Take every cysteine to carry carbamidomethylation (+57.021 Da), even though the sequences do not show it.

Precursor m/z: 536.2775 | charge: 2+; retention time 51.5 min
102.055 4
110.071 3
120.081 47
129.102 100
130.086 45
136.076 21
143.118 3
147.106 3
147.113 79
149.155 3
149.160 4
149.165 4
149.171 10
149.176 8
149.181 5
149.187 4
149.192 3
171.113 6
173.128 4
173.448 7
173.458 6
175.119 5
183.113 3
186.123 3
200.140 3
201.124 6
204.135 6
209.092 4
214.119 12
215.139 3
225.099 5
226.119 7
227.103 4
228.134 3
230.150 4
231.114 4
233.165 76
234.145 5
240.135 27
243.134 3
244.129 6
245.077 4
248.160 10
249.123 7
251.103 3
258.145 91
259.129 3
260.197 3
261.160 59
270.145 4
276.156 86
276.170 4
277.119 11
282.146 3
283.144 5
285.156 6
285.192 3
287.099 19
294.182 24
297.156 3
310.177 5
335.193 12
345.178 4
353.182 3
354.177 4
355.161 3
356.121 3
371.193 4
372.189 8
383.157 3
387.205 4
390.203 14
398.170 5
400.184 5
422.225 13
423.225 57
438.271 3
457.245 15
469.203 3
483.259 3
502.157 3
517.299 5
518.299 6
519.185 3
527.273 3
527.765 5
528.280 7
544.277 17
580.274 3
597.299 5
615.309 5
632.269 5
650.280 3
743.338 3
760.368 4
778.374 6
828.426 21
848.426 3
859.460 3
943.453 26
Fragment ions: y1 +K (147.113), y2 +F (294.182), y3 +Y (457.245), y4 +S (544.277), y7 +GNI (828.426), y8 +N[Deamidated] (943.453), b2 +KN[Deamidated] (244.129), b5 +GNI (528.280), b6 +S (615.309), b7 +Y (778.374), y1-H2O (129.102), y1-NH3 (130.086), y2-H2O (276.170), b2-H2O (226.119), b2-NH3 (227.103), b3-H2O (283.144), b4-NH3 (398.170), b6-H2O (597.299), b7-H2O (760.368), p-H2O²⁺ (527.273), p-NH3²⁺ (527.765), int GNI (285.156), int N[Deamidated]GN (287.099), int GNIS (372.189), int N[Deamidated]GNI (400.184), imm F (120.081), imm Y (136.076)
Likeliest peptide: KN[Deamidated]GNISYFK, probability 99%
PTMs: deamidation on N2
Monoisotopic mass: 1070.5397 Da
Error: +0.7 ppm
Matched intensity: 41%
Cleavages seen: 6 of 8
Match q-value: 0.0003

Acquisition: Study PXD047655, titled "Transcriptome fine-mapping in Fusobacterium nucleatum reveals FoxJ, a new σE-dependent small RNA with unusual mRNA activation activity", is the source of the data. Source organism: Fusobacterium nucleatum subsp. nucleatum ATCC 23726. The sample: strain: ATCC 23726; material: cells; genome: NZ_CP028109.1. Cleaved with trypsin. Fragment spectra were generated by HCD and measured on Orbitrap Fusion.